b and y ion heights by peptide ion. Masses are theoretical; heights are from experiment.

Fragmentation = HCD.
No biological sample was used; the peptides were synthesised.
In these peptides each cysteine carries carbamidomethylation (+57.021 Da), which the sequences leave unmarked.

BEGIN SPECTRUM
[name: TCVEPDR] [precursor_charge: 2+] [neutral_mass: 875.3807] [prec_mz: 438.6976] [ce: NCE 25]
<p m="175.119" h="10"/> y1;<p m="262.086" h="55"/> b2;<p m="361.154" h="10"/> b3;<p m="387.199" h="31"/> y3;<p m="388.174" h="19"/> y6++;<p m="516.241" h="35"/> y4;<p m="615.310" h="100"/> y5;<p m="775.340" h="5"/> y6
END SPECTRUM

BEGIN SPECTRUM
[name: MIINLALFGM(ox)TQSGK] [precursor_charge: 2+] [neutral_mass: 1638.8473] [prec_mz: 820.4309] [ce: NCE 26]
<p m="147.113" h="3"/> y1;<p m="204.134" h="6"/> y2;<p m="245.132" h="40"/> b2;<p m="291.166" h="10"/> y3;<p m="358.216" h="12"/> b3;<p m="419.225" h="4"/> y4;<p m="472.259" h="32"/> b4;<p m="520.273" h="12"/> y5
<p m="585.343" h="26"/> b5;<p m="656.380" h="28"/> b6;<p m="667.308" h="10"/> y6;<p m="698.369" h="7"/> y13++;<p m="724.329" h="70"/> y7;<p m="769.464" h="9"/> b7;<p m="871.398" h="90"/> y8;<p m="916.532" h="8"/> b8
<p m="973.554" h="4"/> b9;<p m="984.482" h="76"/> y9;<p m="1055.519" h="100"/> y10;<p m="1168.603" h="24"/> y11;<p m="1282.646" h="42"/> y12;<p m="1395.730" h="19"/> y13;<p m="1508.814" h="3"/> y14
END SPECTRUM

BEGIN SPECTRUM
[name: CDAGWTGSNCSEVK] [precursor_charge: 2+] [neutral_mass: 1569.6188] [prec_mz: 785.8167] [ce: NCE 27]
<p m="147.113" h="8"/> y1;<p m="246.181" h="7"/> y2;<p m="276.065" h="31"/> b2;<p m="347.102" h="33"/> b3;<p m="404.123" h="19"/> b4;<p m="462.256" h="5"/> y4;<p m="590.203" h="18"/> b5;<p m="622.286" h="5"/> y5
<p m="648.288" h="2"/> y12++;<p m="691.250" h="8"/> b6;<p m="736.329" h="5"/> y6;<p m="823.361" h="9"/> y7;<p m="880.383" h="52"/> y8;<p m="981.431" h="100"/> y9;<p m="1167.510" h="20"/> y10;<p m="1224.531" h="35"/> y11
<p m="1295.568" h="18"/> y12
END SPECTRUM

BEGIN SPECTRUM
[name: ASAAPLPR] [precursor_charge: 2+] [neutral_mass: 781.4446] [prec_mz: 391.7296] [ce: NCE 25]
<p m="159.076" h="12"/> b2;<p m="175.119" h="2"/> y1;<p m="230.114" h="26"/> b3;<p m="241.658" h="27"/> y4++;<p m="272.172" h="5"/> y2;<p m="277.176" h="6"/> y5++;<p m="301.151" h="8"/> b4;<p m="312.695" h="1"/> y6++
<p m="356.211" h="1"/> y7++;<p m="385.256" h="2"/> y3;<p m="398.203" h="1"/> b5;<p m="482.309" h="100"/> y4;<p m="553.346" h="19"/> y5;<p m="624.383" h="23"/> y6;<p m="711.415" h="2"/> y7
END SPECTRUM